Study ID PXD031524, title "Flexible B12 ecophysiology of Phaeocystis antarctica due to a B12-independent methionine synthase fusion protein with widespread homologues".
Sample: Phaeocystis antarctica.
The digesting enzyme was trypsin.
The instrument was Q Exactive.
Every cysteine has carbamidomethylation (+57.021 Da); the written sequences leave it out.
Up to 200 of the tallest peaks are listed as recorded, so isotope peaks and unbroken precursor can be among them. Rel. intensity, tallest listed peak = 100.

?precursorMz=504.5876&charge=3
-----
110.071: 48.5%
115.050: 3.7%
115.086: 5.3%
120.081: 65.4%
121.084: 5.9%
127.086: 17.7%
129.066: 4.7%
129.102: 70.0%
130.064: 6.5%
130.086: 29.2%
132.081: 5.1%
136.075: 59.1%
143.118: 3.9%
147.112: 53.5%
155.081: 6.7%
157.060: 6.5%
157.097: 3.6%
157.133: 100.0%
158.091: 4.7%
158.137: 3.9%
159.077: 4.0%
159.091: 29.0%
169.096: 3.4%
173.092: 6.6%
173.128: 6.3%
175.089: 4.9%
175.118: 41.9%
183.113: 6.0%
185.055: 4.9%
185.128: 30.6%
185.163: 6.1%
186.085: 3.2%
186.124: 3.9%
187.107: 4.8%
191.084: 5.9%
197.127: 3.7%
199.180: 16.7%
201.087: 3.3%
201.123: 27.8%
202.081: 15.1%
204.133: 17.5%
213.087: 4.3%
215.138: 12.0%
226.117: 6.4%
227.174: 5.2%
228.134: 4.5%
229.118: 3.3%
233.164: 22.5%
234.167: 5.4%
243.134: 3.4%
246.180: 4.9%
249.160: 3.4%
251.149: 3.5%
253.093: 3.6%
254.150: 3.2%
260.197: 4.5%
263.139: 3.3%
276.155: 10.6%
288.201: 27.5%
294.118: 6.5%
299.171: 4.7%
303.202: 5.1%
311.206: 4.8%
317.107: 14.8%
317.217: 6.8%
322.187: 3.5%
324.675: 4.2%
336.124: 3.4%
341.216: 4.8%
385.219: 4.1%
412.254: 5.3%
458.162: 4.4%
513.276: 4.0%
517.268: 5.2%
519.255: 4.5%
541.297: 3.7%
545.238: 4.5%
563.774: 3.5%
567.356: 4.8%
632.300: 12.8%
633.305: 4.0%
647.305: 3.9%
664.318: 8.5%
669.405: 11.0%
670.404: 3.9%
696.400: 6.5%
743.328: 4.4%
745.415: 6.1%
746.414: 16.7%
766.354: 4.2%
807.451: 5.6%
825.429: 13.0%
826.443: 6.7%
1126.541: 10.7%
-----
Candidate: ALSNDWEEHLAVK
Assignment confidence: confident, 99%
Chemical formula: C67H102N18O22; Calculated monoisotopic mass: 1510.7416 Da; Precursor mass error: -0.4 ppm; Explained intensity: 40%; Bonds covered: 8 of 12; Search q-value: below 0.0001; Neutral mass: 1510.741 Da; Residues whose order the peaks leave open: A1-L2, S3-N4, D5-W6, H9-L10
What each peak is:
* 147.112 = y1
* 246.180 = y2
* 317.217 = y3
* 567.356 = y5
* 696.400 = y6
* 825.429 = y7
* 1126.541 = y9
* 563.774 = y9(2+)
* 664.318 = y11(2+)
* 185.128 = b2
* 129.102 = y1-H2O
* 130.086 = y1-NH3
* 254.150 = b3-H2O
* 157.133 = a2
* 317.107 = internal SND
* 322.187 = internal HLA
* 110.071 = immonium H
* 159.091 = immonium W
* 158.137 = a2 iso1